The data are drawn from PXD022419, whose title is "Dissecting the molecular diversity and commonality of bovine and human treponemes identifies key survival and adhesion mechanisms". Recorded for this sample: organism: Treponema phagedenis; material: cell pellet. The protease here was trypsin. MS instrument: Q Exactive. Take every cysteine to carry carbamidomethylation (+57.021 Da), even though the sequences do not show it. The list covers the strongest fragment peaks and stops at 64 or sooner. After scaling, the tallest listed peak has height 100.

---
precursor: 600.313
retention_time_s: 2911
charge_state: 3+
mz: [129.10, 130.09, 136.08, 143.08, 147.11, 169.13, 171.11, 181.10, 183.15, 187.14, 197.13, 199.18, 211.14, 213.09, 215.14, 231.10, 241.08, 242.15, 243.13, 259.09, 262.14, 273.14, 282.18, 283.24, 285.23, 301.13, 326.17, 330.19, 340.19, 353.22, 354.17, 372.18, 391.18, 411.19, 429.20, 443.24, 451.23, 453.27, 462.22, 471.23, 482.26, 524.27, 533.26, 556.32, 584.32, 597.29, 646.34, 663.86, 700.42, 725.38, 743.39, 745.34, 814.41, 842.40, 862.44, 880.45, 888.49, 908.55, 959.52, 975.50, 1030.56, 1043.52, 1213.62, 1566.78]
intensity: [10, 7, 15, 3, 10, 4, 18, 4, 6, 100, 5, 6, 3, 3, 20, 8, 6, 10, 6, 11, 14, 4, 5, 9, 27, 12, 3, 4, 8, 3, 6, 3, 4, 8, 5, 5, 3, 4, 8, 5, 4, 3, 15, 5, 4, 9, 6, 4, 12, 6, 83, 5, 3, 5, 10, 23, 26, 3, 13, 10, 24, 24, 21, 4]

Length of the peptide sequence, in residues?
16 amino acid residues.

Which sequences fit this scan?
TIEELGIYHPIAAEDK
Match confidence: very high, 99%

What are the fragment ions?
y1: 147.11
y2: 262.14
y3: 391.18
y4: 462.22
y5: 533.26
y6: 646.34
y7: 743.39
y8: 880.45
y9: 1043.52
y11: 1213.62
y12 2+: 663.86
b2: 215.14
y1-H2O: 129.10
y1-NH3: 130.09
y7-H2O: 725.38
y8-H2O: 862.44
y14-H2O: 1566.78
b2-H2O: 197.13
b3-H2O: 326.17
a2: 187.14
int(AA): 143.08
int(PI-CO): 183.15
int(PI): 211.14
int(EE-CO): 231.10
int(EE-H2O): 241.08
int(IE): 243.13
int(EE): 259.09
int(YH-CO): 273.14
int(PIA): 282.18
int(YH): 301.13
int(PIAA): 353.22
int(IEE-H2O): 354.17
int(IEE): 372.18
int(EELG): 429.20
int(GIYH): 471.23
int(PIAAE): 482.26
int(PIAAED): 597.29
imm Y: 136.08
Likely also present: AVAAGMTPLELK (2+), giving b2 171.11, b3 242.15, y6 700.42, y8 888.49, y9 959.52, y10 1030.56